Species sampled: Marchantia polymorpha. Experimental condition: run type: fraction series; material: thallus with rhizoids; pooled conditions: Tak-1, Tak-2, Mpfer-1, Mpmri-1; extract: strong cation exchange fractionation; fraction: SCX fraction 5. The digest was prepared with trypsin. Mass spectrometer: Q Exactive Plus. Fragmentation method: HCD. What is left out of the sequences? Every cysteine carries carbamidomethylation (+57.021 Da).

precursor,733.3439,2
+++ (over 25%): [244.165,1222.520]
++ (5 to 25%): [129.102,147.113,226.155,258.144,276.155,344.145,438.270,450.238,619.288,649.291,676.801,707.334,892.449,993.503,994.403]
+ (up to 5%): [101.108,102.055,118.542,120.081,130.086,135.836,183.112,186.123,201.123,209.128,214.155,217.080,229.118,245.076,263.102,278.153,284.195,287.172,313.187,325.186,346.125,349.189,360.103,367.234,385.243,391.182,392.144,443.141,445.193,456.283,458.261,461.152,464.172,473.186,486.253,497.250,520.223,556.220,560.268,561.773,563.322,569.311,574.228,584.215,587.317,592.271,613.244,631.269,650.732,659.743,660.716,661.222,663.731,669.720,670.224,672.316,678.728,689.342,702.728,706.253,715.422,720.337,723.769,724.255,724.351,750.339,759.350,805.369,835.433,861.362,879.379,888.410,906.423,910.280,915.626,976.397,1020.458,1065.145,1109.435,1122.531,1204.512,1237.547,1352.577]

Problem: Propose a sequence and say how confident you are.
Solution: LDDETGKFNSDPK
ID confidence: secure, 99%

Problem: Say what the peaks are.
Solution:
- K immonium, 101.108
- E immonium, 102.055
- F immonium, 120.081
- y1-H2O+, 129.102
- y1-NH3+, 130.086
- y1+, 147.113
- GK internal, 186.123
- a2+, 201.123
- DE-CO internal, 217.080
- y2-H2O+, 226.155
- b2+, 229.118
- y2+, 244.165
- DE internal, 245.076
- TGK internal, 287.172
- b3+, 344.145
- DET internal, 346.125
- DDE internal, 360.103
- a4+, 445.193
- DDET internal, 461.152
- b4+, 473.186
- y9++, 497.250
- b5-H2O+, 556.220
- y5+, 560.268
- y10++, 561.773
- b5+, 574.228
- b6-H2O+, 613.244
- y11++, 619.288
- y12++, 676.801
- y6+, 707.334
- b7+, 759.350
- y7+, 835.433
- b8-H2O+, 888.410
- y8+, 892.449
- b8+, 906.423
- y9+, 993.503
- b9+, 1020.458
- y10+, 1122.531
- b11-H2O+, 1204.512
- b11+, 1222.520

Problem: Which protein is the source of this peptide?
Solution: Uncharacterized protein (AXG93_2587s1470, A0A176WT26), residues 64 to 76; it is shared, with other genes numbering 1.

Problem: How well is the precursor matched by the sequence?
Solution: The mass error is 0.0 ppm, as the calculated m/z is 733.3439.